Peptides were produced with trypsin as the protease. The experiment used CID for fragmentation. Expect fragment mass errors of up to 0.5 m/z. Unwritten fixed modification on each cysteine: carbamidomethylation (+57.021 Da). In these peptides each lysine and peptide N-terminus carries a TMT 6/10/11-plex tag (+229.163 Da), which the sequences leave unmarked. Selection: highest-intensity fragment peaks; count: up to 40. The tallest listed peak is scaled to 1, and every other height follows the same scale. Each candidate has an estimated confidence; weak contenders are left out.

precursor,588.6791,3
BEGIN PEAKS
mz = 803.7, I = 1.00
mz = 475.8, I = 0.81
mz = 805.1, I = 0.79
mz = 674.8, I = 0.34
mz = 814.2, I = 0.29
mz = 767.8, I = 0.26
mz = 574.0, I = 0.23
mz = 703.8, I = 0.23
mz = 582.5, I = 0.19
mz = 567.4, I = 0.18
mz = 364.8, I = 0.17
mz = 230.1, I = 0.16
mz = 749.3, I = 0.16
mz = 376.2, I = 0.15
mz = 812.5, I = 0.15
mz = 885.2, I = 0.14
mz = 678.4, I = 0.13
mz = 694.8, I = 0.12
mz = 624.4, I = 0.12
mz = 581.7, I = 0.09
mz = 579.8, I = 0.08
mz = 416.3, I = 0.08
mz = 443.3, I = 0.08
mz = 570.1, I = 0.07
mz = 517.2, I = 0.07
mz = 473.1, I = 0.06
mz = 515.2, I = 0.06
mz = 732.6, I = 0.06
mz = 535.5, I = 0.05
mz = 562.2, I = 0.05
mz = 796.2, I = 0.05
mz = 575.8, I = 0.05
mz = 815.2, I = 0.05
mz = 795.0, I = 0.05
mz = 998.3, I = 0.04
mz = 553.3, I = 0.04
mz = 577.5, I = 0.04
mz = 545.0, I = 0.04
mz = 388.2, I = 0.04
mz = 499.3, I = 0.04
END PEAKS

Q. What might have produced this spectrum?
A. WTAPEAIAYRK (confidence 0.99)

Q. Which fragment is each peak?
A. 376.2 = y1 | 388.2 = a1 | 416.3 = b1 | 443.3 = b6^2 | 475.8 = y6^2 | 515.2 = y2-NH3 | 517.2 = b2 | 535.5 = b8^2 | 579.8 = y8-H2O^2 | 624.4 = y9^2 | 674.8 = y10^2 | 678.4 = y3-NH3 | 694.8 = b10^2 | 749.3 = y4-NH3 | 796.2 = b5-H2O | 814.2 = b5 | 815.2 = b5 13C | 885.2 = b6 | 998.3 = b7

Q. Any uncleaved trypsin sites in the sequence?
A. 1 missed: after R10.

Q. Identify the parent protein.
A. Ephrin type-A receptor 6 (Epha6, Q62413), residues 841 to 851; the same sequence is also encoded elsewhere (other genes: 3).

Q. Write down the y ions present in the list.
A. y1, y6, y9 and y10.

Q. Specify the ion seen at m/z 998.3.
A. The annotation at m/z 998.3 is b7, which stands for the first 7 residues (WTAPEAI), charge 1+.